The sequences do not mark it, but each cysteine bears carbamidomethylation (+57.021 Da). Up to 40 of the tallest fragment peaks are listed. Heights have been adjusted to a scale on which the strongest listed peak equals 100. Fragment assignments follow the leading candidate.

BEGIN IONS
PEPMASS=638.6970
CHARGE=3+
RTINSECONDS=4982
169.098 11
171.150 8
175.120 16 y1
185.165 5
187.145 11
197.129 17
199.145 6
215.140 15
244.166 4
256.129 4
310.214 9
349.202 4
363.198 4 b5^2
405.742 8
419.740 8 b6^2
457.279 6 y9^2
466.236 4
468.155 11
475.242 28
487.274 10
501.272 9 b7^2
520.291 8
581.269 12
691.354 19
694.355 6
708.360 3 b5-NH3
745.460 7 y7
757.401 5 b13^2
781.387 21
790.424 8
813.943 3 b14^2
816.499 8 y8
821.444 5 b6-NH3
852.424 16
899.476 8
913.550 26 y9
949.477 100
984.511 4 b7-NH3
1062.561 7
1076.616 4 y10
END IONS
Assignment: RREPWLYPAATTALIR, probability 99%
Formula: C88H140N26O22 | Theoretical neutral mass: 1913.0636 Da | Precursor mass error: +2.9 ppm | Matched intensity: 23% | Cleavages seen: 8 of 15 | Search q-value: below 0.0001 | Measured neutral mass: 1913.069 Da | Order taken from the database: R1-W5, A10-A13
Likely also present: LTIPASLGYGER, 2+, precursor 638.85. Ions: b2 215.140, y5 581.269, y6 694.355, y7 781.387, y8 852.424, y9 949.477, y10 1062.561

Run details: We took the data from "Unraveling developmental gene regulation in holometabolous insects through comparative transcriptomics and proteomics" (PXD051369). Species of origin: Bombyx mori. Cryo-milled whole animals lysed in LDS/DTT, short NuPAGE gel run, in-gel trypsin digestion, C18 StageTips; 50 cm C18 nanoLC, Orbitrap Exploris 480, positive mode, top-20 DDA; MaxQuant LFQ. Experimental condition: material: whole animal; time: pupa, day 3 post-pupation; stage: pupa. Proteolysis: trypsin. The instrument was Orbitrap Exploris 480, and the fragmentation method was HCD.